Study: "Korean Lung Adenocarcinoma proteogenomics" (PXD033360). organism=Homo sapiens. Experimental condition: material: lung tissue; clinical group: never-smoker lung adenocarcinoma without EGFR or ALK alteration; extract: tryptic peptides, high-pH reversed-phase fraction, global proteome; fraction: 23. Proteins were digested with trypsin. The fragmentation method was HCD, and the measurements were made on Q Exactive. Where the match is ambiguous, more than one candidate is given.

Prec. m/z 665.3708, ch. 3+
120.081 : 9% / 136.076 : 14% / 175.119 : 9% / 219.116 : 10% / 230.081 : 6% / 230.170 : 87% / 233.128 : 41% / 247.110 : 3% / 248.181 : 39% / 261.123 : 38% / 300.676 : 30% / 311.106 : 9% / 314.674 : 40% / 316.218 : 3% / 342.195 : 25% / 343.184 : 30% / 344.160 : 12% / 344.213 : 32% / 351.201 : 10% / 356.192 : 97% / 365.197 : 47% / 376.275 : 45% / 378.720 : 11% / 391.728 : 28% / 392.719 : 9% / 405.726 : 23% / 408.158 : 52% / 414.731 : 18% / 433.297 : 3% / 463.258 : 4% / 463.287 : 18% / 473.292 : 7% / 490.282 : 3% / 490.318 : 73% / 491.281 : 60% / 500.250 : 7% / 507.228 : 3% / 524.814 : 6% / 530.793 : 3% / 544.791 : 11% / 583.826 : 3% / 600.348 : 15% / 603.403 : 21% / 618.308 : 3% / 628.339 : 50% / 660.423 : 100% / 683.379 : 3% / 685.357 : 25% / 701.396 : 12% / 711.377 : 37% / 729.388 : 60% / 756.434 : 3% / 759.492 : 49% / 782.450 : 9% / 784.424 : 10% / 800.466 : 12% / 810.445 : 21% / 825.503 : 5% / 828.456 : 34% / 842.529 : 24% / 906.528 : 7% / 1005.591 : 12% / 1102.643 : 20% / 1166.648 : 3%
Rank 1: [TMT6plex]-NFHTVPYM[Oxidation]VGINK[TMT6plex]
Posterior probability: 99%
Error: +2.2 ppm; Bond coverage: 12 of 12; Measured neutral mass: 1993.091 Da
Fragment matches: 660.423 -> y4 | 356.192 -> b4-H2O^2+ | 230.170 -> tag ion | 490.318 -> y2 | 729.388 -> b4 | 491.281 -> b2 | 408.158 -> PYM[Oxidation] internal | 628.339 -> b3 | 759.492 -> y5 | 365.197 -> b4^2+ | 376.275 -> y1 | 233.128 -> PY-CO internal | 314.674 -> b3^2+ | 261.123 -> PY internal | 711.377 -> b4-H2O | 828.456 -> b5 | 344.213 -> b1 | 842.529 -> y6-CH4SO | 405.726 -> b5-H2O^2+ | 810.445 -> b5-H2O | 603.403 -> y3 | 1102.643 -> y8-CH4SO | 463.287 -> a2 | 414.731 -> b5^2+ | 600.348 -> a3 | 136.076 -> Imm-Y | 701.396 -> a4 | 1005.591 -> y7-CH4SO | 800.466 -> a5 | 544.791 -> b7^2+ | 219.116 -> M[Oxidation]V-CO internal | 120.081 -> Imm-F | 311.106 -> YM[Oxidation] internal | 906.528 -> y6 | 473.292 -> y2-NH3 | 463.258 -> b6^2+ | 247.110 -> M[Oxidation]V internal | 1166.648 -> y8 | 583.826 -> y8^2+ | 507.228 -> VPYM[Oxidation] internal | 618.308 -> b8^2+ | 316.218 -> a1